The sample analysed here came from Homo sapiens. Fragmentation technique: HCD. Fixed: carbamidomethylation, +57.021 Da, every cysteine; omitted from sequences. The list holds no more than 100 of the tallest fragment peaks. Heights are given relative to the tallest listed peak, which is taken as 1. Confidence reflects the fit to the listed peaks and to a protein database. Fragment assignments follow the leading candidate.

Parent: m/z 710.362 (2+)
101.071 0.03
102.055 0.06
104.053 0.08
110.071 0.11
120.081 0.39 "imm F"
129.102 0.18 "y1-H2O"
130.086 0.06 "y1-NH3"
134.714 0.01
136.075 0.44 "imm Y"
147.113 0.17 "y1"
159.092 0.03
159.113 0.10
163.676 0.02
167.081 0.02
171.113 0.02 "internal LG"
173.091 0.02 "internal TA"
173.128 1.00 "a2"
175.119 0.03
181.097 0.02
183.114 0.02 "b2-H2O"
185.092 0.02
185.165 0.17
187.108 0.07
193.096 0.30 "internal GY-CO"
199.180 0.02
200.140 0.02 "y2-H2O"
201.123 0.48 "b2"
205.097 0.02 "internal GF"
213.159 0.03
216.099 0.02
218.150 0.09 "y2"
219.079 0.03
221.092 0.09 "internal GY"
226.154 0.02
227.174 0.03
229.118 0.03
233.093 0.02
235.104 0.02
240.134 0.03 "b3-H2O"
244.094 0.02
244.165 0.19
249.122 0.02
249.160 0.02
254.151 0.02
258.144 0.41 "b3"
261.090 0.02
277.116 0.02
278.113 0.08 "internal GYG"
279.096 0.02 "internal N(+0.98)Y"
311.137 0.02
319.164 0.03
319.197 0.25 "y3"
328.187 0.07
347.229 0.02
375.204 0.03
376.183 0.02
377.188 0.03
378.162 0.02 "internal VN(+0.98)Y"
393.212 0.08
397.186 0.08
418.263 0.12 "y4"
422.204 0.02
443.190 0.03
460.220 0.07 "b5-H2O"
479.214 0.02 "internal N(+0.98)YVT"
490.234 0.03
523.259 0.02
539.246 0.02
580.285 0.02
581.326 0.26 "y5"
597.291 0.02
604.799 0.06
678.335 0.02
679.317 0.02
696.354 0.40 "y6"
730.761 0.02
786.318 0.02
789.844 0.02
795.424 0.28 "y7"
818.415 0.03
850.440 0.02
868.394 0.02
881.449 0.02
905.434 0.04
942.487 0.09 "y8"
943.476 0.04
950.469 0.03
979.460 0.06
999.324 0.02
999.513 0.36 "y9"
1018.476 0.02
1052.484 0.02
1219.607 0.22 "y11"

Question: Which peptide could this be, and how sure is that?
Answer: SLGYGFVN(+0.98)YVTAK
ID confidence: firm

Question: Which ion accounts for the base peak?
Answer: m/z 173.128 = a2; the first 2 residues (SL), charge 1+, minus CO.

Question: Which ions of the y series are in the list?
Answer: y1, y2, y3, y4, y5, y6, y7, y8, y9 and y11.

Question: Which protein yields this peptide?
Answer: ELAV-like protein 1 (ELAVL1, Q15717), residues 60 to 72.

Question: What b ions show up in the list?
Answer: b2 and b3.